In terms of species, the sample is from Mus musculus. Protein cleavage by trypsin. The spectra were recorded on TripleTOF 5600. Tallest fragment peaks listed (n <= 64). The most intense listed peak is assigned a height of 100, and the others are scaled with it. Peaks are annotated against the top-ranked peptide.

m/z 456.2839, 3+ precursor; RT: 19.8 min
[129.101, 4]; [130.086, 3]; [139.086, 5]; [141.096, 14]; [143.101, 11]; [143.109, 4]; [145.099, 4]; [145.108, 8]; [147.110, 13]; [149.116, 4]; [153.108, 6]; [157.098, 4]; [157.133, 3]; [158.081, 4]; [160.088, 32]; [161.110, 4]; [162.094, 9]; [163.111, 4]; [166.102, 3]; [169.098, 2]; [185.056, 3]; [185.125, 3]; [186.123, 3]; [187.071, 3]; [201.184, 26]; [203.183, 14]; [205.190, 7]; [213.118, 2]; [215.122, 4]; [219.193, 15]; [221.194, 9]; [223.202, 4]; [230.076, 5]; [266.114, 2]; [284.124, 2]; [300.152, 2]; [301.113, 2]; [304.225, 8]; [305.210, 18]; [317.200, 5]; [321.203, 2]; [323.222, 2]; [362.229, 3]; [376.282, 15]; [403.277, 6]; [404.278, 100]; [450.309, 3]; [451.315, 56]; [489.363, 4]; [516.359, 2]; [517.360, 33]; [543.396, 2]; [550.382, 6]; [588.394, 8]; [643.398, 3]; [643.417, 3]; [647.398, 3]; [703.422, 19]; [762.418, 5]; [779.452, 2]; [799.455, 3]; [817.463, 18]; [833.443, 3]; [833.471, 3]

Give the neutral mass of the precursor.
Applying (m/z − 1.00728) × 3 yields 1365.830 Da.

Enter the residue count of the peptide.
7 residues in total.

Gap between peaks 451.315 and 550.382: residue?
That is a gap of 99.067, so it matches valine (V) (residue mass 99.068).

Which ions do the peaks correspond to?
451.32 is y1 | 550.38 is y2 | 779.45 is y4 | 404.28 is b1 | 517.36 is b2 | 588.39 is b3 | 703.42 is b4 | 817.46 is b5 | 647.40 is y3-NH3 | 762.42 is y4-NH3 | 799.46 is b5-H2O | 376.28 is a1 | 489.36 is a2 | 157.13 is internal IA-CO | 185.13 is internal IA | 187.07 is internal AD | 230.08 is internal DN | 300.15 is internal IAD | 301.11 is internal ADN | 305.21 is whole tag

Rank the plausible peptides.
* [iTRAQ8plex]-VIADNVK[iTRAQ8plex], 99%

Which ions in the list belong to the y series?
y1, y2 and y4.

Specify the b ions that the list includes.
b1, b2, b3, b4 and b5.